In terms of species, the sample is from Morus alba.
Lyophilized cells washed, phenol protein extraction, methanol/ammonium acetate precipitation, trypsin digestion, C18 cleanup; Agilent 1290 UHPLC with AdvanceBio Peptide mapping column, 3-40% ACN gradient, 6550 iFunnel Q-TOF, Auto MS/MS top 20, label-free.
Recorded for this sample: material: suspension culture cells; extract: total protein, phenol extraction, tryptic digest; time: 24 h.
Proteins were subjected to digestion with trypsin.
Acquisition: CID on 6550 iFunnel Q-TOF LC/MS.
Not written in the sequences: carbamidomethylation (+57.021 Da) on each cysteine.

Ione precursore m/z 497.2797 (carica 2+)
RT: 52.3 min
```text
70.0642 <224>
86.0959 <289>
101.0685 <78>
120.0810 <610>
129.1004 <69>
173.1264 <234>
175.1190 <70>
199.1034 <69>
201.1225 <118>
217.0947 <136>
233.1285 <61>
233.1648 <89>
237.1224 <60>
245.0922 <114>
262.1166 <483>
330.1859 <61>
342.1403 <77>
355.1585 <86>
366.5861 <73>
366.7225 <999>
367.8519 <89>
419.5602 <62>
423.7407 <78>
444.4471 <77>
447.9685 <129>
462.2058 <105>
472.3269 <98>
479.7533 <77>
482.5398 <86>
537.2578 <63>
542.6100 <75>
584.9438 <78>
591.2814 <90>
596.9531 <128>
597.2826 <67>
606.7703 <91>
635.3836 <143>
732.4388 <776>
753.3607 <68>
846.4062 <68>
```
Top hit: FNPYIIAR
Reliability: confident, 99%
PTMs: none | Formula: C48H72N12O11 | Theoretical neutral mass: 992.5444 Da | Error: +0.5 ppm | Cleavages seen: 5 of 7 | Precursor neutral mass: 992.545 Da | Order not shown by the fragments: I5-A7
Fragment ions: y6²⁺ = 366.7225, y6 = 732.4388, imm. F = 120.0810, b2 = 262.1166, imm. L/I = 86.0959, imm. P = 70.0642, y5 = 635.3836, b2-NH3 = 245.0922, y4 = 472.3269, y7²⁺ = 423.7407, b3-NH3 = 342.1403, y1 = 175.1190